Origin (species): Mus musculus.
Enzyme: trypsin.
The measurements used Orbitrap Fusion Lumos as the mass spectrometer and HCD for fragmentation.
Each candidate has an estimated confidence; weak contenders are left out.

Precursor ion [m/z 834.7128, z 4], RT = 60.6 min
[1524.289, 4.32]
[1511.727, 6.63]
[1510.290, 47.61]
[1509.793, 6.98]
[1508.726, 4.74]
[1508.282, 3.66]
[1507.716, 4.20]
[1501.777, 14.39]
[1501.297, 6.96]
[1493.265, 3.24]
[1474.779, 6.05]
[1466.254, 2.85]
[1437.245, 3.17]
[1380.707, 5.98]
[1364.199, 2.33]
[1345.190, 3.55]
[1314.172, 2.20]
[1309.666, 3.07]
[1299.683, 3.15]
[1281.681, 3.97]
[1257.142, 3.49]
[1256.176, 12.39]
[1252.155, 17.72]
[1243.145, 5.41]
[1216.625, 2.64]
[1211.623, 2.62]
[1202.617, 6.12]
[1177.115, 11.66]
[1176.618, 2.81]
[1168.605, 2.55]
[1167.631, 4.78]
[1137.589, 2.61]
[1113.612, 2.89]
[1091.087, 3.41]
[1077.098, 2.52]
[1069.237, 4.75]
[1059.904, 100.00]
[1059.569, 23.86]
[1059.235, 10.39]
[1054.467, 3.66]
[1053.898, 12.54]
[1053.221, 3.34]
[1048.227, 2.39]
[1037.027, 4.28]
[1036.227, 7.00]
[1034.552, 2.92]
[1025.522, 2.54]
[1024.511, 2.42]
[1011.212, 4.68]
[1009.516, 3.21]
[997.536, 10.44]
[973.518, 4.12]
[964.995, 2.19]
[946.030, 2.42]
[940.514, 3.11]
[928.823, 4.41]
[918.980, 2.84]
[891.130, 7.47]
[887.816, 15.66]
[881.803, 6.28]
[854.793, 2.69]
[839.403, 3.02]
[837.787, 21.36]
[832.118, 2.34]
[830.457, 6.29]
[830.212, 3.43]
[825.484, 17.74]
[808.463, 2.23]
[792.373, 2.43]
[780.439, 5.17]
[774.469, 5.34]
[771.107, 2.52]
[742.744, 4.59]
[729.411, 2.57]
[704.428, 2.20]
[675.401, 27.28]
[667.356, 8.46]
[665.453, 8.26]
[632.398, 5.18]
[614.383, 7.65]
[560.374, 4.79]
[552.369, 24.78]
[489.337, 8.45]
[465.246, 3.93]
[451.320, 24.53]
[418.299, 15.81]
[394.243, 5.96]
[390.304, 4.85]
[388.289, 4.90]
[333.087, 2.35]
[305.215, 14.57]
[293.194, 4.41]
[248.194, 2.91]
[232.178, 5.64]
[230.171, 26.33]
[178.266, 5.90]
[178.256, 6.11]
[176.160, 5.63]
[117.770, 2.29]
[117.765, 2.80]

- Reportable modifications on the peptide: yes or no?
  Yes, this peptide has a TMTpro tag on the N-terminus, a TMTpro tag on K7, carbamidomethylation on C20 and a TMTpro tag on K23.

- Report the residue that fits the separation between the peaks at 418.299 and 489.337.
  Peak-to-peak difference 71.038; matches alanine (A), residue mass 71.037.

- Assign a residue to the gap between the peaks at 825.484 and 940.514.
  Between the peaks lies a gap of 115.030, matching aspartate (D), for which the residue mass is 115.027.

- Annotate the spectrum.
  451.320 (y(1)), 552.369 (y(2)), 665.453 (y(3)), 825.484 (y(4)), 940.514 (y(5)), 997.536 (y(6)), 1167.631 (y(8)), 1281.681 (y(9)), 964.995 (y(14) 2+), 1037.027 (y(16) 2+), 854.793 (y(18) 3+), 887.816 (y(19) 3+), 973.518 (y(22) 3+), 418.299 (b(1)), 489.337 (b(2)), 560.374 (b(3)), 675.401 (b(4)), 774.469 (b(5)), 632.398 (b(7) 2+), 704.428 (b(9) 2+), 1113.612 (b(16) 2+), 742.744 (b(16) 3+), 780.439 (b(17) 3+), 1256.176 (b(19) 2+), 837.787 (b(19) 3+), 891.130 (b(20) 3+), 928.823 (b(21) 3+), 808.463 (y(4)-NH3), 946.030 (b(13)-NH3 2+), 390.304 (a(1)), 830.212 (parent-H2O 4+), 830.457 (parent-NH3 4+), 333.087 (int GDC[Carbamidomethyl]), 305.215 (tag ion)

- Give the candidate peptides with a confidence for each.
  [TMTpro]-LAADVGK[TMTpro]GSSQREFNGLGDC[Carbamidomethyl]LTK[TMTpro]
Confidence in the match: 0.99

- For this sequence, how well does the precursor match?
  Since the calculated m/z is 834.7104, the error works out to +2.9 ppm.